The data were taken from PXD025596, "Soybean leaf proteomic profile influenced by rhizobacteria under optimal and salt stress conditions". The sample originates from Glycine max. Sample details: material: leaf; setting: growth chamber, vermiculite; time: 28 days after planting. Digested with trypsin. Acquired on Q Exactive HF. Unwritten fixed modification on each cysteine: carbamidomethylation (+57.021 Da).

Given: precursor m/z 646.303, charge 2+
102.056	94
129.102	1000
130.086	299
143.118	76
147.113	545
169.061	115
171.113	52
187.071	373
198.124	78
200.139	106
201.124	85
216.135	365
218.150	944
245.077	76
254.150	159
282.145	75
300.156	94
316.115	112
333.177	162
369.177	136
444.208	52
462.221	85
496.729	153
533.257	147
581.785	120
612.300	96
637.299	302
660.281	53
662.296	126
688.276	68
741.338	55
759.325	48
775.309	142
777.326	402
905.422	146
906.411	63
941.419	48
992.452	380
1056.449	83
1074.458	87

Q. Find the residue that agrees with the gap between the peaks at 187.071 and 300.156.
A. A residue mass of 113.084, that of leucine or isoleucine (L/I), matches the observed gap of 113.085.

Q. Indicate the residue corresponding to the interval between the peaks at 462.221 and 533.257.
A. They sit 71.036 apart, and that matches alanine (A) (residue mass 71.037).

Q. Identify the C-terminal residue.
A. That is lysine (K).

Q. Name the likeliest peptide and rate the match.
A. EGISKDEAEDAK
Estimated confidence: very high, 99%

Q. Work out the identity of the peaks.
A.
- a1, 102.056
- y1-H2O, 129.102
- y1-NH3, 130.086
- internal GI-CO, 143.118
- y1, 147.113
- b2-H2O, 169.061
- internal GI, 171.113
- b2, 187.071
- internal SK-H2O, 198.124
- y2-H2O, 200.139
- y2-NH3, 201.124
- internal SK, 216.135
- y2, 218.150
- internal DE, 245.077
- b3-H2O, 282.145
- b3, 300.156
- internal DEA, 316.115
- y3, 333.177
- b4-H2O, 369.177
- y4-H2O, 444.208
- y4, 462.221
- y9²⁺, 496.729
- y5, 533.257
- y11²⁺, 581.785
- b6-H2O, 612.300
- precursor-H2O²⁺, 637.299
- y6, 662.296
- b7-H2O, 741.338
- y7, 777.326
- y8, 905.422
- b9-H2O, 941.419
- y9, 992.452
- b10-H2O, 1056.449
- b10, 1074.458

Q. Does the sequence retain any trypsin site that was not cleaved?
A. 1, on the C-terminal side of K5.

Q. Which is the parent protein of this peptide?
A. 50S ribosomal protein L12, chloroplastic (LOC100779891, K7LNW5), residues 209 to 220 (shared; other genes: 1).

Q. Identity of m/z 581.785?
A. The peak at m/z 581.785 comes from y11²⁺, that is, the last 11 residues (GISKDEAEDAK), charge 2+.